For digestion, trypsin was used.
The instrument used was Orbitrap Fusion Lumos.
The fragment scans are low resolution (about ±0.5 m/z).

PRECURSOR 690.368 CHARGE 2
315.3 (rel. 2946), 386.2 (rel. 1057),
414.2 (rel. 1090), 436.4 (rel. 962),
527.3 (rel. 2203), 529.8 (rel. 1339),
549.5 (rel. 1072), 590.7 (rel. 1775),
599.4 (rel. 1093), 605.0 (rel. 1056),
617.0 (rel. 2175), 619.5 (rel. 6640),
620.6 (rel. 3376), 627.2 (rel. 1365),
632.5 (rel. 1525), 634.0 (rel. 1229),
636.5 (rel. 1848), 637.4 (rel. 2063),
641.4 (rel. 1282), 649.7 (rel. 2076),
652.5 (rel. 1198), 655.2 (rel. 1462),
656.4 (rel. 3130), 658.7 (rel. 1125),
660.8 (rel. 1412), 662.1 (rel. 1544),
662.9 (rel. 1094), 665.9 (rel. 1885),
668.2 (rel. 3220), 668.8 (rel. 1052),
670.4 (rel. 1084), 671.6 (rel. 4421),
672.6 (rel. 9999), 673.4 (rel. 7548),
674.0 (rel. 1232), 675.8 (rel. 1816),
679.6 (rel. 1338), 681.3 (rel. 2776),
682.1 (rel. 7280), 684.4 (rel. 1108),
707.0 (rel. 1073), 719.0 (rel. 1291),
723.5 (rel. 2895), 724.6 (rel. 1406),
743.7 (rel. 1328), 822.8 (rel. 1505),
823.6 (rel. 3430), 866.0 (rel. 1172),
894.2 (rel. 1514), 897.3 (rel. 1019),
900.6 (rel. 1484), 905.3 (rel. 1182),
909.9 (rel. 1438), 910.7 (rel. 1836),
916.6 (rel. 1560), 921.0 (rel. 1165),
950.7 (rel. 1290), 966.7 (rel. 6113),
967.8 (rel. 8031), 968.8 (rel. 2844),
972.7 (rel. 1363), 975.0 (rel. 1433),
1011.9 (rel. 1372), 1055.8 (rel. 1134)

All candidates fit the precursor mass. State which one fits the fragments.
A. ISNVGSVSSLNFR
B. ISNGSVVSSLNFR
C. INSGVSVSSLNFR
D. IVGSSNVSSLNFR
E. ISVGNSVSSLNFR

A
Matched fragment ions of the b and y series: 11 for A, 8 for B, 8 for C, 6 for D and 8 for E.

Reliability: 0.99
What each peak is:
- 315.3: b3
- 414.2: b4
- 436.4: y3
- 549.5: y4
- 590.7: y11^2+
- 634.0: y12^2+
- 636.5: y5
- 723.5: y6
- 724.6: y6 13C
- 966.7: y9